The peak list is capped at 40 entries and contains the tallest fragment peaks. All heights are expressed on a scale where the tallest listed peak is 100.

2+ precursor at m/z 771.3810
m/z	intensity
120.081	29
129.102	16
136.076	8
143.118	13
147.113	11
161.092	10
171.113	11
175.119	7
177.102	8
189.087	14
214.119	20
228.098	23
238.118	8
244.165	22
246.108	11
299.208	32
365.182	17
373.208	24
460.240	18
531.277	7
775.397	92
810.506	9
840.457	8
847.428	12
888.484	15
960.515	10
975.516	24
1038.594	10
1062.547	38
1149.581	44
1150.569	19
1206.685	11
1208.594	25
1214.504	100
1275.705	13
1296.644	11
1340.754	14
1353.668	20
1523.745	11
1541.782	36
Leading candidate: STGFSSSLPFASPEK
ID confidence: 0.99
Lower-ranked matches: nothing close
Modified residues: none; Molecular formula: C69H104N16O24; Theoretical neutral mass: 1540.7409 Da; Matched intensity: 49%; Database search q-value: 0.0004; Order not fixed by the main ion series: S1-T2, P9-F10, P13-E14
Identified fragments:
120.081	29	imm. F
129.102	16	y1-18
136.076	8	unassigned
143.118	13	unassigned
147.113	11	y1
161.092	10	a2
171.113	11	unassigned
175.119	7	unassigned
177.102	8	unassigned
189.087	14	b2
214.119	20	unassigned
228.098	23	b3-18
238.118	8	unassigned
244.165	22	unassigned
246.108	11	b3
299.208	32	unassigned
365.182	17	unassigned
373.208	24	y3
460.240	18	y4
531.277	7	y5
775.397	92	y7
810.506	9	unassigned
840.457	8	unassigned
847.428	12	unassigned
888.484	15	y8
960.515	10	unassigned
975.516	24	y9
1038.594	10	unassigned
1062.547	38	y10
1149.581	44	y11
1150.569	19	unassigned
1206.685	11	unassigned
1208.594	25	unassigned
1214.504	100	unassigned
1275.705	13	unassigned
1296.644	11	y12
1340.754	14	unassigned
1353.668	20	y13
1523.745	11	unassigned
1541.782	36	unassigned

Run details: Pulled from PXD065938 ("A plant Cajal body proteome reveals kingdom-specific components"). The sample was obtained from Nicotiana benthamiana. The sample: material: leaf nuclear fractions and isolated Cajal bodies; extract: fluorescence-activated sorted nuclei and particles, crosslink reversed; method: label-free, Orbitrap Exploris 480, top20 HCD; pooled peak list. Protease: trypsin. The peak lists were processed by MaxQuant, which moves fragments of known charge to their 1+ m/z.